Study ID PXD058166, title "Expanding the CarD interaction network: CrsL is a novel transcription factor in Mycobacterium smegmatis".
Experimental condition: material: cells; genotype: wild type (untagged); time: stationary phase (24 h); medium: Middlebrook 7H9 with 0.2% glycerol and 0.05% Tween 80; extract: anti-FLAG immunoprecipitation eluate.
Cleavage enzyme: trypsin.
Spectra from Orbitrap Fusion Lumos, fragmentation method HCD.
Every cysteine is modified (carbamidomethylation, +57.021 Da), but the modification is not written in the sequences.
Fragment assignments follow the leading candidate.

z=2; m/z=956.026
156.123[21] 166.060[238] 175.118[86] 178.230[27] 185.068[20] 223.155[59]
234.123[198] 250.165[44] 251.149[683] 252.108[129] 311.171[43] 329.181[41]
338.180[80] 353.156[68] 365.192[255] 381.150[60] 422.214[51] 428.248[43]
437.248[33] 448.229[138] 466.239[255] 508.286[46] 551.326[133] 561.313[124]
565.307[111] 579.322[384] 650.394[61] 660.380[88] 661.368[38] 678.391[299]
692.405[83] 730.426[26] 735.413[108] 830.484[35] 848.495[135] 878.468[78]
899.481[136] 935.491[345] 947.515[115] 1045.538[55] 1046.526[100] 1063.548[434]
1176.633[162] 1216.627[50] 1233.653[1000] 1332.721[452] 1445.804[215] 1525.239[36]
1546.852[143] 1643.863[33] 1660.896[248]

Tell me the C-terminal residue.
Arginine (R)

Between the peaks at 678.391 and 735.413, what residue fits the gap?
Measured gap 57.022 versus residue mass 57.021: a match to glycine (G).

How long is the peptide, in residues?
18 residues in total.

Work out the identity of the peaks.
175.118 -> y1, 338.180 -> y2, 437.248 -> y3, 508.286 -> y4, 692.405 -> y6, 878.468 -> y8, 935.491 -> y9, 1063.548 -> y10, 1176.633 -> y11, 1233.653 -> y12, 1445.804 -> y14, 1546.852 -> y15, 1660.896 -> y16, 899.481 -> y17 2+, 251.149 -> b2, 365.192 -> b3, 466.239 -> b4, 579.322 -> b5, 678.391 -> b6, 735.413 -> b7, 848.495 -> b8, 1332.721 -> b13, 1045.538 -> y10-H2O, 1046.526 -> y10-NH3, 1216.627 -> y12-NH3, 1643.863 -> y16-NH3, 448.229 -> b4-H2O, 561.313 -> b5-H2O, 660.380 -> b6-H2O, 661.368 -> b6-NH3, 830.484 -> b8-H2O, 223.155 -> a2, 551.326 -> a5, 650.394 -> a6, 947.515 -> parent-NH3 2+, 252.108 -> int HN, 311.171 -> int NTL-H2O, 329.181 -> int NTL, 353.156 -> int HNT, 428.248 -> int NTLV

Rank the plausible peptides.
IHNTLVGIQGGEIAAVYR
Probability: 0.99